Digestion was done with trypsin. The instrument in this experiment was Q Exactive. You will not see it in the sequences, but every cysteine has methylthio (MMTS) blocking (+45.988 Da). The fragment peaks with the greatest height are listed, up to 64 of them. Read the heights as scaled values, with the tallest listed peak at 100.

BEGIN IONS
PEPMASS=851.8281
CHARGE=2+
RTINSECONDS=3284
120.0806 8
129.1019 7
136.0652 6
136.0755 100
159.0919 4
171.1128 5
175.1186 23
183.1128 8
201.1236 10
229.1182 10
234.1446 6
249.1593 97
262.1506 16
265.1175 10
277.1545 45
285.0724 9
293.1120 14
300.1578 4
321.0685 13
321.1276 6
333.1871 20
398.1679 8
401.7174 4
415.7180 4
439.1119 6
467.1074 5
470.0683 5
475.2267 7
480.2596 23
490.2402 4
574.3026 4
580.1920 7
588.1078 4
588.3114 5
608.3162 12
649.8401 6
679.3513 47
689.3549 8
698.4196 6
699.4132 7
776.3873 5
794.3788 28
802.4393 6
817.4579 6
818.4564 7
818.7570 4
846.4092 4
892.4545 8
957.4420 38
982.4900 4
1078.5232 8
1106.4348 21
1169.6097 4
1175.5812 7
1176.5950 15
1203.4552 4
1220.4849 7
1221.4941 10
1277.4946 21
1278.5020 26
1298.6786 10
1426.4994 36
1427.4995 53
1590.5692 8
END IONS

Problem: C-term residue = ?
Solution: Arginine, R.

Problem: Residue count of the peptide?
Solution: Peptide length = 14 residues.

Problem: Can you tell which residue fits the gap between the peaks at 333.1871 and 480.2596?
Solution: The two peaks differ by 147.0725; this matches phenylalanine (F), residue mass 147.0684.

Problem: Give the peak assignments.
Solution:
y1+	175.1186
y2+	262.1506
y3+	333.1871
y4+	480.2596
y5+	608.3162
y6+	679.3513
y7+	794.3788
y8+	957.4420
y9+	1106.4348
y10+	1220.4849
y11+	1277.4946
y12+	1426.4994
b2+	277.1545
y10-NH3+	1203.4552
b5-NH3+	580.1920
a2+	249.1593
int CGN	321.0685
int CGNC	470.0683
immonium F	120.0806
immonium Y	136.0755
y10+ isotope	1221.4941
y11+ isotope	1278.5020
y12+ isotope	1427.4995

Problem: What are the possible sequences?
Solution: IYCGNCYDAQFASR
Probability: 0.99
Other candidates: nothing close